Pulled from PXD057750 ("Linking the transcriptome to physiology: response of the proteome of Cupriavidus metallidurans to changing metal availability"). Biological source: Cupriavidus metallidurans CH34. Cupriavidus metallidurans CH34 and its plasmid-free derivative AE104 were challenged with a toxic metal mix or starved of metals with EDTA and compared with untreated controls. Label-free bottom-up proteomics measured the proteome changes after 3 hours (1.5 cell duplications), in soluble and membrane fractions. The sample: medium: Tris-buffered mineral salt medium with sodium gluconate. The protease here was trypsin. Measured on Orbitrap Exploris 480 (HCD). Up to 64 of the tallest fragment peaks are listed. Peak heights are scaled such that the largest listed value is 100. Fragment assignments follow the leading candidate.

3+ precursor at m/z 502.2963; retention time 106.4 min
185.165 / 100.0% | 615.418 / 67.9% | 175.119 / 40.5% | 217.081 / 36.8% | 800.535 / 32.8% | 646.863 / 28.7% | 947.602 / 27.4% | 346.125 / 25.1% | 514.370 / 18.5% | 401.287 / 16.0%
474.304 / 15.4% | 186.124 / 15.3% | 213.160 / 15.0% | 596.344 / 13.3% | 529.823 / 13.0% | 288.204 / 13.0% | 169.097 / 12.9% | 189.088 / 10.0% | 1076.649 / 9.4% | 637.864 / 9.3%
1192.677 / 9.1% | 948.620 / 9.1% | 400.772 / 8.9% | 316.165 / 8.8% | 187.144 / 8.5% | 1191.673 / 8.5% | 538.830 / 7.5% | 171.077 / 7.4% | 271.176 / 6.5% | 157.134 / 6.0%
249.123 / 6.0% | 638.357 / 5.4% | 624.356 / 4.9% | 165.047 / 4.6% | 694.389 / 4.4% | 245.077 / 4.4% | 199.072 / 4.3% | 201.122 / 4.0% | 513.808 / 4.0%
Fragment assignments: y1 +R 175.12, y2 +I 288.20, y3 +L 401.29, y4 +L 514.37, y5 +T 615.42, y6 +K(+57.02) 800.54, y6²⁺ 400.77, y7 +F 947.60, y7²⁺ 474.30, y8 +E 1076.65, y8²⁺ 538.83, y9 +D 1191.67, y9²⁺ 596.34, y10²⁺ +T 646.86, b2 +VI 213.16, y2-NH3 271.18, y8-H2O²⁺ 529.82, y10-H2O²⁺ 637.86, y10-NH3²⁺ 638.36, a2 185.17, internal-TD-CO 189.09, internal-TD-H2O 199.07, internal-TD 217.08, internal-DE 245.08, internal-TDE 346.13, y9 isotope 1192.68
Interpretation: VITDEFK(+57.02)TLLIR, 90%
Modifications: carbamidomethylation on K7
Elemental formula: C69H117N17O20
Calculated mass: 1503.8661 Da
Precursor error: +0.7 ppm
Bond coverage: 10 of 11
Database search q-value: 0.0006
From protein: ABC-type transporter, auxilary periplasmic component involved in toluene tolerance (ttg2D, Q1LI99)
Measured neutral mass: 1503.867 Da